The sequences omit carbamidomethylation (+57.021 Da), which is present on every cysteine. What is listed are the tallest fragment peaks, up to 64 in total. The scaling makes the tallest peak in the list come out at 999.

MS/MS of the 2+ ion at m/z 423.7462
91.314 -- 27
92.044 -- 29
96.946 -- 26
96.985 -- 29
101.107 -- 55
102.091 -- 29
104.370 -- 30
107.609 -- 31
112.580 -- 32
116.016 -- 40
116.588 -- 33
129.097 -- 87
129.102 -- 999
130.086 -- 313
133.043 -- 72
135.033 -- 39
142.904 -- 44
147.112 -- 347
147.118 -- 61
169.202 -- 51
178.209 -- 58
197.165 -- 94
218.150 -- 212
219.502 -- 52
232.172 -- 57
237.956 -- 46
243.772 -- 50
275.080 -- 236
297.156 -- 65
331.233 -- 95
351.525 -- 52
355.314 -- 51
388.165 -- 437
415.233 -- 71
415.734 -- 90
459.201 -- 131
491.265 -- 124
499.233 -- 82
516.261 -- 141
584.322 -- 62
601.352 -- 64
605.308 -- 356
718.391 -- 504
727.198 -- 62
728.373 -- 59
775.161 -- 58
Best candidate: KLNCLAK
ID confidence: 99%
PTMs: only the fixed ones; Elemental formula: C36H67N11O10S; Intensity explained: 73%; Bonds covered: 6 of 6; Protein: Lipoprotein (Fjoh_4478, A5FBE8); Protein positions: 52-58
Fragment ions:
* 101.107 = a1
* 129.102 = y1-H2O
* 130.086 = y1-NH3
* 133.043 = imm. C(cam)
* 147.112 = y1
* 218.150 = y2
* 275.080 = int(NC)
* 331.233 = y3
* 388.165 = int(LNC)
* 415.233 = precursor-NH3++
* 459.201 = int(NCLA)
* 491.265 = y4
* 499.233 = b4-NH3
* 516.261 = b4
* 605.308 = y5
* 718.391 = y6

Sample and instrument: Taxonomy: Flavobacterium johnsoniae UW101. The digestion used trypsin. Tandem mass spectra were obtained on Orbitrap Fusion Lumos.